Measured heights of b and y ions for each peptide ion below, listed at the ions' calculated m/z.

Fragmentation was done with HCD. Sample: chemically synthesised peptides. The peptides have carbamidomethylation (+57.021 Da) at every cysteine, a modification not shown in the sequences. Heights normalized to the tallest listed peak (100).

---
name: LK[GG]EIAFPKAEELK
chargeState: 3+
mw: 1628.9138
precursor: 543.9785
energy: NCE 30
mz_values: [147.113, 243.140, 260.197, 356.229, 359.211, 389.239, 407.737, 408.734, 481.271, 485.272, 516.790, 518.282, 556.827, 573.332, 589.319, 598.356, 621.348, 637.853, 669.393, 685.869, 717.414, 742.411, 758.922, 814.467, 816.461, 961.535, 1032.572, 1145.656, 1241.689]
intensity_values: [30, 7, 57, 12, 3, 3, 73, 4, 19, 16, 13, 5, 2, 18, 31, 9, 9, 100, 42, 26, 20, 6, 60, 71, 44, 9, 11, 4, 2]
assignment: ["y1", "b3++", "y2", "b2", "y6++", "y3", "y7++", "b6++", "y8++", "b3", "y9++", "y4", "b9++", "y10++", "y5", "b4", "b10++", "y11++", "b5", "b11++", "y6", "b12++", "y12++", "y7", "b6", "y8", "y9", "y10", "b10"]

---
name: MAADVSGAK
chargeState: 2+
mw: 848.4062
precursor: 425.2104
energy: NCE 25
mz_values: [147.113, 203.085, 218.150, 274.122, 275.171, 362.203, 389.149, 461.272, 576.299, 647.336, 718.373]
intensity_values: [2, 36, 2, 5, 5, 9, 2, 14, 19, 100, 82]
assignment: ["y1", "b2", "y2", "b3", "y3", "y4", "b4", "y5", "y6", "y7", "y8"]

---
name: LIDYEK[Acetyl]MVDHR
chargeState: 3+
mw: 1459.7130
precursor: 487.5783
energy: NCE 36
mz_values: [175.119, 227.175, 312.178, 342.202, 414.213, 427.205, 478.735, 526.273, 560.266, 617.780, 634.308, 657.314, 827.419, 956.462, 1119.525, 1234.552]
intensity_values: [21, 6, 100, 2, 6, 15, 4, 18, 5, 6, 1, 35, 26, 19, 2, 3]
assignment: ["y1", "b2", "y2", "b3", "y6++", "y3", "y7++", "y4", "y8++", "y9++", "b5", "y5", "y6", "y7", "y8", "y9"]

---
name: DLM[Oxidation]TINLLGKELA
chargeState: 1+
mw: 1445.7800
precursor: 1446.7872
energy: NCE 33
mz_values: [229.118, 376.154, 460.277, 477.201, 517.298, 590.285, 630.382, 704.328, 743.466, 817.412, 857.509, 930.496, 970.593, 987.518, 1071.641, 1244.656, 1357.740]
intensity_values: [8, 35, 23, 61, 44, 31, 33, 34, 20, 100, 39, 14, 6, 7, 7, 29, 14]
assignment: ["b2", "b3", "y4", "b4", "y5", "b5", "y6", "b6", "y7", "b7", "y8", "b8", "y9", "b9", "y10", "b11", "b12"]

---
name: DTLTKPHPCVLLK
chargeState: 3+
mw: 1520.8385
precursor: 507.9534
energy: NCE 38
mz_values: [147.113, 187.144, 217.082, 260.197, 316.694, 330.166, 365.220, 373.281, 397.214, 431.214, 433.749, 445.740, 472.349, 482.276, 525.755, 546.323, 575.290, 596.847, 631.832, 632.380, 653.389, 656.361, 688.374, 729.433, 793.420, 866.492, 963.544, 1091.639, 1149.572]
intensity_values: [53, 35, 38, 25, 1, 6, 24, 12, 3, 8, 12, 1, 8, 28, 26, 11, 12, 12, 2, 15, 7, 2, 2, 100, 16, 9, 43, 1, 1]
assignment: ["y1", "y3++", "b2", "y2", "y5++", "b3", "y6++", "y3", "b7++", "b4", "y7++", "b8++", "y4", "y8++", "b9++", "y9++", "b10++", "y10++", "b11++", "y5", "y11++", "b6", "b12++", "y6", "b7", "y7", "y8", "y9", "b10"]